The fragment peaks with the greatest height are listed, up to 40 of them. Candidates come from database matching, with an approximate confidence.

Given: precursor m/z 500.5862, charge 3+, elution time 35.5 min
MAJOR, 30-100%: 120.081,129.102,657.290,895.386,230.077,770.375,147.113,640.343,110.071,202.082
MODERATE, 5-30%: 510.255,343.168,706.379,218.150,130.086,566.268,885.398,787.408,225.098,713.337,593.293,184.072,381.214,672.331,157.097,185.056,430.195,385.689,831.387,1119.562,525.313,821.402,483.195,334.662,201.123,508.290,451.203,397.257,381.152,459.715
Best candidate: GVSHGQFFDQHLK (99%)
Molecular formula: C68H98N20O19; Mass error: +3.4 ppm; Share of listed intensity explained: 54%; Cleavages seen: 8 of 12; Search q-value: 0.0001; From protein: Alpha-1,3-mannosyl-glycoprotein 2-beta-N-acetylglucosaminyltransferase (Mgat1, Q09325); Species: Rattus norvegicus; Neutral mass: 1498.737 Da; Order not shown by the fragments: G1-V2, S3-H4, G5-Q6, H11-L12
Explained peaks: [(110.071, "immonium H"), (120.081, "immonium F"), (129.102, "a2"), (130.086, "y1-NH3"), (147.113, "y1"), (157.097, "b2"), (225.098, "SH internal"), (381.152, "DQH internal"), (385.689, "y6-NH3 2+"), (397.257, "y3"), (508.290, "y4-NH3"), (525.313, "y4"), (566.268, "b6"), (640.343, "y5"), (672.331, "y11 2+"), (713.337, "b7"), (770.375, "y6-NH3"), (787.408, "y6"), (1119.562, "y9")]

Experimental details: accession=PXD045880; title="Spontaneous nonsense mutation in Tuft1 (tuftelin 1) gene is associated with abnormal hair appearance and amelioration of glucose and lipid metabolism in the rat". This sample is of Rattus norvegicus origin. Conditions of this sample: strain: BXH6 recombinant inbred; material: liver; genotype: Tuft1 nonsense mutant. The protease here was trypsin. Fragmentation was carried out by HCD, with Orbitrap Exploris 480 as the instrument.